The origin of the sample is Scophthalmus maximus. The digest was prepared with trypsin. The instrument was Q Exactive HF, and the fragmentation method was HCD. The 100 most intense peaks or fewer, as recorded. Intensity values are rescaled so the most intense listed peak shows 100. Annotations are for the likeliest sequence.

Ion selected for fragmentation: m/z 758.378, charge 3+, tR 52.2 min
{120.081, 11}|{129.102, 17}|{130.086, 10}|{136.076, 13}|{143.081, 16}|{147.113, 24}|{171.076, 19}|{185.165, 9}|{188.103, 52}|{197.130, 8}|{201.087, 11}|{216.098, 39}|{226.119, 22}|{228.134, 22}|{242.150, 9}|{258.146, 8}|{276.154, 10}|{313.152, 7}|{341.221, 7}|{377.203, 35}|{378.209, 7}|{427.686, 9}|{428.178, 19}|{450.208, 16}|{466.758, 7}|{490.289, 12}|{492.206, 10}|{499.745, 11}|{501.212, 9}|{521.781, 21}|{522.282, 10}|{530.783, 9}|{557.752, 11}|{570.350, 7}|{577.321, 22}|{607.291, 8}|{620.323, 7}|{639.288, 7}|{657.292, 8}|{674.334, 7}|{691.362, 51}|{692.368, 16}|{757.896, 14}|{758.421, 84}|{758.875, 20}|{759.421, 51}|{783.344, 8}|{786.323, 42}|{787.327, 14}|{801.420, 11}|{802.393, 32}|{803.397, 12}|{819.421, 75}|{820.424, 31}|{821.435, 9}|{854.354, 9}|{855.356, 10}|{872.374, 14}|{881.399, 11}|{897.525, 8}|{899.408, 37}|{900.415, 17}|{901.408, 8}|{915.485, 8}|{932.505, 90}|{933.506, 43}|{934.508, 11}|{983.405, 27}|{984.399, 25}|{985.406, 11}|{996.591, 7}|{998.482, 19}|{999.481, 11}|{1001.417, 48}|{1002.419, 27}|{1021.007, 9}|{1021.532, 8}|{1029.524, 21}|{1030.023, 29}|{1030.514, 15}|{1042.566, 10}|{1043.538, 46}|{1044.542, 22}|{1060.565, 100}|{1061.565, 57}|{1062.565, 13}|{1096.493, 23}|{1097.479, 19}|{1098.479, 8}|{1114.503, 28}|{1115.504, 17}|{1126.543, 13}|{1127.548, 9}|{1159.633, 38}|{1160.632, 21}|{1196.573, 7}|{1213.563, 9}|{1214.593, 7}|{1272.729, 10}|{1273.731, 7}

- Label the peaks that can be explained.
  147.113 (y1); 276.154 (y2); 377.203 (y3); 490.289 (y4); 577.321 (y5); 691.362 (y6); 819.421 (y7); 932.505 (y8); 466.758 (y8^2+); 1060.565 (y9); 530.783 (y9^2+); 1159.633 (y10); 1029.524 (y19^2+); 216.098 (b2); 313.152 (b3); 872.374 (b9); 1001.417 (b10); 1114.503 (b11); 1213.563 (b12); 129.102 (y1-18); 130.086 (y1-17); 258.146 (y2-18); 674.334 (y6-17); 802.393 (y7-17); 915.485 (y8-17); 1043.538 (y9-17); 521.781 (y9-18^2+); 1021.007 (y19-17^2+); 855.356 (b9-17); 983.405 (b10-18); 1096.493 (b11-18); 1097.479 (b11-17); 188.103 (a2); 201.087 (AE internal); 226.119 (PQ internal); 228.134 (VQ internal); 242.150 (QL internal); 341.221 (LVQ internal); 428.178 (PQSD internal); 378.209 (y3 13C); 522.282 (y9-18^2+ 13C); 692.368 (y6 13C); 803.397 (y7-17 13C); 820.424 (y7 13C); 933.506 (y8 13C); 934.508 (y8 13C2); 1002.419 (b10 13C); 1030.023 (y19^2+ 13C); 1044.542 (y9-17 13C); 1061.565 (y9 13C); 1062.565 (y9 13C2); 1098.479 (b11-17 13C); 1115.504 (b11 13C); 1160.632 (y10 13C)

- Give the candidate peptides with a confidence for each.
  NTPQSDGTAELVQLQNSLTEK
Estimated confidence: secure

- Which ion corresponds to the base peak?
  At m/z 1060.565: y9, corresponding to the last 9 residues (QLQNSLTEK), charge 1+.

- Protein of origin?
  Putative ribosome-binding protein 1-like (SMAX5B_016845, A0A2U9CDR0), residues 762 to 782 (other genes whose proteins hold it: 2).

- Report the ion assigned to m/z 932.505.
  The peak at m/z 932.505 is assigned to y8, which represents the last 8 residues (LQNSLTEK), charge 1+.

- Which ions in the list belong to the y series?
  y1, y2, y3, y4, y5, y6, y7, y8, y9, y10 and y19.